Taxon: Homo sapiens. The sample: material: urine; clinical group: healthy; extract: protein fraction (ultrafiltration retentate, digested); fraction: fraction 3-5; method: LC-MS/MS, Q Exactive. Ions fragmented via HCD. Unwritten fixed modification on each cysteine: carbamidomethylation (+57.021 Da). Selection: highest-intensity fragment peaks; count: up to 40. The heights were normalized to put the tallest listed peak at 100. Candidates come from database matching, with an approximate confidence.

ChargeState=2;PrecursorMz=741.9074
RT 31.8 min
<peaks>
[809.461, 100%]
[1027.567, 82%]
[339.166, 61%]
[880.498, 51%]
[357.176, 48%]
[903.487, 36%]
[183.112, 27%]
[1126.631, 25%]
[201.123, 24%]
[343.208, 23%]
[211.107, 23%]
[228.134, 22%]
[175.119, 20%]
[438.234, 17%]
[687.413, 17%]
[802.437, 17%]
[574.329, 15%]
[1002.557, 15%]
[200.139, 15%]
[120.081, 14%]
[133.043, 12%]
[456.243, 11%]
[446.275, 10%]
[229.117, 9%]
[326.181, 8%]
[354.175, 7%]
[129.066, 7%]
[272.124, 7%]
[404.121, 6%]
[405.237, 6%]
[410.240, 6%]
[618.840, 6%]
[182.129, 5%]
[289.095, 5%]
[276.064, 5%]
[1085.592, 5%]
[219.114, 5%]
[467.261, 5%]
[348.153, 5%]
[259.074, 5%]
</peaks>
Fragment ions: {"175.119": "y(1)", "343.208": "y(3)", "809.461": "y(8)", "405.237": "y(8)^2+", "880.498": "y(9)", "1027.567": "y(10)", "1126.631": "y(11)", "229.117": "b(2)", "357.176": "b(3)", "456.243": "b(4)", "326.181": "y(3)-NH3", "211.107": "b(2)-H2O", "339.166": "b(3)-H2O", "438.234": "b(4)-H2O", "201.123": "a(2)", "200.139": "internal VQ-CO", "219.114": "internal FA", "228.134": "internal VQ", "354.175": "internal APAN", "467.261": "internal PANAL", "120.081": "imm F"}
Peptide candidates:
* EVQVFAPANALPAR (0.99)
Calculated mass: 1481.7991 Da | Precursor error: +0.8 ppm | Bond coverage: 7 of 13 | Source protein: Phosphoinositide-3-kinase-interacting protein 1 (PIK3IP1, Q96FE7) | Residues: 127-140 | Observed mass: 1481.800 Da | Stretches of unproven order: E1-V2, P7-L11, P12-A13
Likely interfering peptide: GDVCQDCIQM[Oxidation]VTDIQTAVR/3 at m/z 742.34, with b(3) 272.124, y(5) 574.329, y(6) 687.413, y(7) 802.437, y(8) 903.487, y(9) 1002.557